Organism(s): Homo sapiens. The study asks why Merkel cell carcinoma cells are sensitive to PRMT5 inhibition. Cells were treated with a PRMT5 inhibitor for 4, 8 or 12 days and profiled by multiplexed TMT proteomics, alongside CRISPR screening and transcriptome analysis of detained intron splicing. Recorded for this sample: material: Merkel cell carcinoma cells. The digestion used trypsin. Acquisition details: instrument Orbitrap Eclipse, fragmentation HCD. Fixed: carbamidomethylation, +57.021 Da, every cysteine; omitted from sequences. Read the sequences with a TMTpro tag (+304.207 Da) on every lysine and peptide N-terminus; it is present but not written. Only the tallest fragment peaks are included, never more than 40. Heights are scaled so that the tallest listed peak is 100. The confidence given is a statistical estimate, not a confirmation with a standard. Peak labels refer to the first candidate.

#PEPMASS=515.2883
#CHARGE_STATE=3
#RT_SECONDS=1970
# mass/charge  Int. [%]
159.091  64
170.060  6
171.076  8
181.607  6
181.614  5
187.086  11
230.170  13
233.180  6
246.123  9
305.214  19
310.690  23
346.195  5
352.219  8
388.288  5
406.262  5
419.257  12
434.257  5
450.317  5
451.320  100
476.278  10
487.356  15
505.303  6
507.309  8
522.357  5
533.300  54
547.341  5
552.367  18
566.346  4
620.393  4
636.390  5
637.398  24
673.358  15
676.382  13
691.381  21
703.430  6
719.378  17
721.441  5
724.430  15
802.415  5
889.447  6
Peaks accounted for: 451.32 (y1 +K) | 637.40 (y2 +W) | 724.43 (y3 +S) | 419.26 (b1 +N) | 476.28 (b2 +G) | 533.30 (b3 +G) | 719.38 (b4 +W) | 310.69 (y2-NH3++) | 802.42 (b5-H2O) | 889.45 (b6-H2O) | 505.30 (a3) | 691.38 (a4) | 159.09 (immonium W) | 305.21 (cleaved tag)
Matches:
1. NGGWTSWK [99%]
Mods: only the fixed ones; Formula: C59[13C]14H108N14[15N]4O18; Monoisotopic mass: 1542.8440 Da; Precursor error: -0.6 ppm; Backbone bonds with an ion: 7 of 7; Protein: Glyoxylate reductase/hydroxypyruvate reductase (GRHPR, Q9UBQ7); Species: Homo sapiens; Observed mass: 1542.843 Da